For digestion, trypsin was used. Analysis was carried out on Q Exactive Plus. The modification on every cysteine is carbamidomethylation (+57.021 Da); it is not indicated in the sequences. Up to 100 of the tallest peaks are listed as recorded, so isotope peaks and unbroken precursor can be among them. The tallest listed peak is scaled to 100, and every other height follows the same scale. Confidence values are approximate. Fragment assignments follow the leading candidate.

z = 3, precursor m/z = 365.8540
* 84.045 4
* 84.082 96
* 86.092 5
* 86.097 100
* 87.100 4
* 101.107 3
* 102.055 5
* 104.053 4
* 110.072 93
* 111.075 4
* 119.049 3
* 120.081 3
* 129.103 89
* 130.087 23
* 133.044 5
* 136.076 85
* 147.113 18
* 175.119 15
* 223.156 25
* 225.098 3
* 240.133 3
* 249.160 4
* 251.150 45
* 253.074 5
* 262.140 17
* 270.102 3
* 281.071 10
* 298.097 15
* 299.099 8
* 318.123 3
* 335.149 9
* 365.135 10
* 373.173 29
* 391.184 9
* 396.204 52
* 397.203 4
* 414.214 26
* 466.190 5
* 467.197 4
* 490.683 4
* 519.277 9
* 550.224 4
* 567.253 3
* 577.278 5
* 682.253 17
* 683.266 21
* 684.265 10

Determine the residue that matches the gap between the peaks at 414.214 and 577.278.
With a residue mass of 163.063, tyrosine (Y) matches the gap of 163.064.

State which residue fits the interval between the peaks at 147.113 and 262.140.
Gap of 115.027 observed, consistent with residue mass 115.027 for aspartate (D).

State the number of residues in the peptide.
Length: 8 residues.

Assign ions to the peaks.
y1 +K	147.113
y2 +D	262.140
y3 +E	391.184
y4 +K	519.277
b2 +HL	251.150
b3 +Y	414.214
b4 +Y	577.278
y1-H2O	129.103
y1-NH3	130.087
y3-H2O	373.173
b3-H2O	396.204
a2	223.156
imm(E-H2O)	84.045
imm(K-NH3)	84.082
imm(L/I)	86.097
imm(K)	101.107
imm(E)	102.055
imm(H)	110.072
imm(Y)	136.076
imm(L/I) isotope	87.100
imm(H) isotope	111.075

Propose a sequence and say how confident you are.
HLYYKEDK, probability 0.99

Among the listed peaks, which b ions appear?
b2, b3 and b4.

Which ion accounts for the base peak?
m/z 86.097, ion imm(L/I), the immonium ion of leucine or isoleucine.

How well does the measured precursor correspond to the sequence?
The mass error is +0.5 ppm, as the calculated m/z is 365.8538.